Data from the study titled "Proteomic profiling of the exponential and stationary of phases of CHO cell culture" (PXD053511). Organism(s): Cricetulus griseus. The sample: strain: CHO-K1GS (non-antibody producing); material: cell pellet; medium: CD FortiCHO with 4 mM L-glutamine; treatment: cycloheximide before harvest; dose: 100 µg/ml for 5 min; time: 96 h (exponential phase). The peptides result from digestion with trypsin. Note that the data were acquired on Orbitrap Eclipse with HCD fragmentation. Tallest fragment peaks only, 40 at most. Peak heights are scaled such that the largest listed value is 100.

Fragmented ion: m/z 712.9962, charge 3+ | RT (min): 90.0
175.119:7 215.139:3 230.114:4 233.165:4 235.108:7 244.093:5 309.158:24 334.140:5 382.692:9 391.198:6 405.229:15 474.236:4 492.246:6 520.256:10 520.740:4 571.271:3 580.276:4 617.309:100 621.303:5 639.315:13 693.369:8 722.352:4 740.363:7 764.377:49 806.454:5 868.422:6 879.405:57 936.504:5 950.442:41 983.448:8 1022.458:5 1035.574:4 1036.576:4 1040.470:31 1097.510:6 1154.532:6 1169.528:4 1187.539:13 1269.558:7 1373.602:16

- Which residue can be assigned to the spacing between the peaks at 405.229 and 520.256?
  Difference 115.027, in line with aspartate (D) (residue mass 115.027).

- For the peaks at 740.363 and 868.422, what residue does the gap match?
  For a gap of 128.059, the match is glutamine (Q), with residue mass 128.059.

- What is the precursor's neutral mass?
  In daltons, 2135.967, from (m/z − 1.00728) × 3.

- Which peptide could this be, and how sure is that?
  1) KDFTFTQDGFADFPDMVR | 99%

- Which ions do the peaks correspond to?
  175.119  y1
230.114  internal TQ
244.093  internal QD
309.158  y5++
334.140  internal FAD
382.692  y6++
391.198  b3
405.229  y3
474.236  b4-H2O
492.246  b4
520.256  y4
520.740  b9++
617.309  y5
621.303  b5-H2O
639.315  b5
722.352  b6-H2O
740.363  b6
764.377  y6
868.422  b7
879.405  y7
950.442  y8
983.448  b8
1022.458  b9-H2O
1040.470  b9
1097.510  y9
1154.532  y10
1169.528  b10-H2O
1187.539  b10
1269.558  y11
1373.602  b12

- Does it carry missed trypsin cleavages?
  1 missed, following K1.

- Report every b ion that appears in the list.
  b3, b4, b5, b6, b7, b8, b9, b10 and b12.